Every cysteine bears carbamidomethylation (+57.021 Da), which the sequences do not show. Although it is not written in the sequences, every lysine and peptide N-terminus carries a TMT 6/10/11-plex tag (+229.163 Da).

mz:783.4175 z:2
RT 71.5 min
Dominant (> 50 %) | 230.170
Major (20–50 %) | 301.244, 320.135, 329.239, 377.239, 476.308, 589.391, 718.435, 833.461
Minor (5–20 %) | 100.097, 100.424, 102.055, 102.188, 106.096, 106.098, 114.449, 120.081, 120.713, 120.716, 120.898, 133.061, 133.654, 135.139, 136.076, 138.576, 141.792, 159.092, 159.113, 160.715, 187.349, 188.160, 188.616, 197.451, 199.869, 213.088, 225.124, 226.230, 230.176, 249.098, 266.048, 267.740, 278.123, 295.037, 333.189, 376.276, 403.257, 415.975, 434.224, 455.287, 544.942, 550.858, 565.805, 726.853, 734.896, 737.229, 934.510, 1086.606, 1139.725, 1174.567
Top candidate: FVLEDTELSVAN (firm)
Calculated mass: 1564.8187 Da | Precursor error: +1.1 ppm | Share of listed intensity explained: 37% | Cleavages seen: 7 of 11 | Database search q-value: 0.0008 | Source protein: DNA-directed RNA polymerase II subunit RPB3 (Polr2C, O97183) | Location: 21-32 | Species: Drosophila melanogaster | Termini: one end was not made by the enzyme
Assignments: 230.170 -> whole tag, 833.461 -> b5, 589.391 -> b3, 476.308 -> b2, 377.239 -> b1, 718.435 -> b4, 102.055 -> immonium E, 934.510 -> b6, 120.081 -> immonium F, 133.061 -> y1

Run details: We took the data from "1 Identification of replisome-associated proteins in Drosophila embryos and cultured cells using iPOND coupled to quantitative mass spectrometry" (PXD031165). Origin (species): Drosophila melanogaster. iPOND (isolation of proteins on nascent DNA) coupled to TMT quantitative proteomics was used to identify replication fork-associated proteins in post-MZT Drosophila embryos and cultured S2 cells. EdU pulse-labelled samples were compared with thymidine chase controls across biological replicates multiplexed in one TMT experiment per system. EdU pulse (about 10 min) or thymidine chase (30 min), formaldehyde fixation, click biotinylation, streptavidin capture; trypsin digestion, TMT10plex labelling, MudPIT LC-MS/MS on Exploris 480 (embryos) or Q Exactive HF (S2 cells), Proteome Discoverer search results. Sample conditions: material: whole embryos; time: 3-5 h after egg laying (post-MZT); extract: iPOND streptavidin pull-down of EdU-labelled nascent chromatin; multiplexed conditions: EdU pulse and thymidine chase replicates. The enzyme used for digestion was trypsin. Peptides were fragmented with HCD.